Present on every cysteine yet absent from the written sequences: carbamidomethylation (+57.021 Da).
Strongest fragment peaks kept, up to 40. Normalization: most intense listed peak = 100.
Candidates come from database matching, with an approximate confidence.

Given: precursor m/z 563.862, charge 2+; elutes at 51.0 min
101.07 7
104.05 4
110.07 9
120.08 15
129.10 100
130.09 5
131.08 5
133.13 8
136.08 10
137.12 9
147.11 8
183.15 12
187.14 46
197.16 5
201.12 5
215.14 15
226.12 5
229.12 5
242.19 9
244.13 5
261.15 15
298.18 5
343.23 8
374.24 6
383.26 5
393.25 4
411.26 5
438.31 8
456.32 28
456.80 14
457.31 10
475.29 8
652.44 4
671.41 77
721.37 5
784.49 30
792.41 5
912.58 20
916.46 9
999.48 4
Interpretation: TLKLPVTINK
Estimated confidence: 99%
Other candidates: none close
Calculated monoisotopic mass: 1125.7121 Da
Bonds covered: 7 of 9
Protein: AP-2 complex subunit alpha-1 (AP2A1, O95782)
Residues: 854-863
Species: Homo sapiens
Measured neutral mass: 1125.709 Da
Ions assigned:
101.07 7 ?
104.05 4 ?
110.07 9 ?
120.08 15 ?
129.10 100 y1-H2O
130.09 5 y1-NH3
131.08 5 ?
133.13 8 ?
136.08 10 ?
137.12 9 ?
147.11 8 y1
183.15 12 ?
187.14 46 a2
197.16 5 ?
201.12 5 int VT
215.14 15 b2
226.12 5 ?
229.12 5 ?
242.19 9 int LK
244.13 5 y2-NH3
261.15 15 y2
298.18 5 int PVT
343.23 8 b3
374.24 6 y3
383.26 5 ?
393.25 4 ?
411.26 5 int LPVT
438.31 8 b4-H2O
456.32 28 b4
456.80 14 y8++
457.31 10 ?
475.29 8 y4
652.44 4 b6
671.41 77 y6
721.37 5 ?
784.49 30 y7
792.41 5 ?
912.58 20 y8
916.46 9 ?
999.48 4 ?

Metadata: The analysed material came from Homo sapiens. Sample details: extract: whole proteome; method: triplex SILAC (light/medium/heavy), basic reversed-phase fractionation, Q Exactive; silac mix: light lenalidomide 1 uM, medium lenalidomide 10 uM, heavy DMSO; fraction: 15. Fragmentation technique: HCD.